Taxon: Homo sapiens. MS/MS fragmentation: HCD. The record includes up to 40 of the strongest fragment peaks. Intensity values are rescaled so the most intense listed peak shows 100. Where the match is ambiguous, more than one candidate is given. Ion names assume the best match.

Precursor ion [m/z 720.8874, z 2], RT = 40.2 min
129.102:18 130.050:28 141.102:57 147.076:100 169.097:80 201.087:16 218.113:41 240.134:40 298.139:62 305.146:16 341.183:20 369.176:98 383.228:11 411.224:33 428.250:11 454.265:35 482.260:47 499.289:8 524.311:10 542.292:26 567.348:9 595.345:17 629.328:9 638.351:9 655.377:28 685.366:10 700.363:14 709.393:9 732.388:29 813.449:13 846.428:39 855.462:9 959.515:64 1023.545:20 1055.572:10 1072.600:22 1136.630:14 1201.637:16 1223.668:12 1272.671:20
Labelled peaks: 130.050 is y1-NH3; 141.102 is a2; 147.076 is y1; 169.097 is b2; 201.087 is y2-NH3; 218.113 is y2; 240.134 is b3; 298.139 is internal PAE; 305.146 is y3; 341.183 is a4; 369.176 is b4; 411.224 is internal PAEI; 428.250 is internal GKEI; 454.265 is a5; 482.260 is b5; 524.311 is internal PAEIL; 567.348 is a6; 595.345 is b6; 638.351 is internal PAEILN; 685.366 is y13(2+); 709.393 is b7; 732.388 is y7; 846.428 is y8; 959.515 is y9; 1023.545 is b10; 1055.572 is y10-NH3; 1072.600 is y10; 1136.630 is b11; 1201.637 is y11; 1223.668 is b12; 1272.671 is y12
Sequence: APAEILNGKEISAQ (prob. 99%)
Modifications: none
Calculated mass: 1439.7620 Da
Precursor error: -1.2 ppm
Bonds covered: 11 of 13
Protein match: C-1-tetrahydrofolate synthase, cytoplasmic (MTHFD1, P11586)
Protein positions: 2-15
Residues whose order the peaks leave open: G8-E10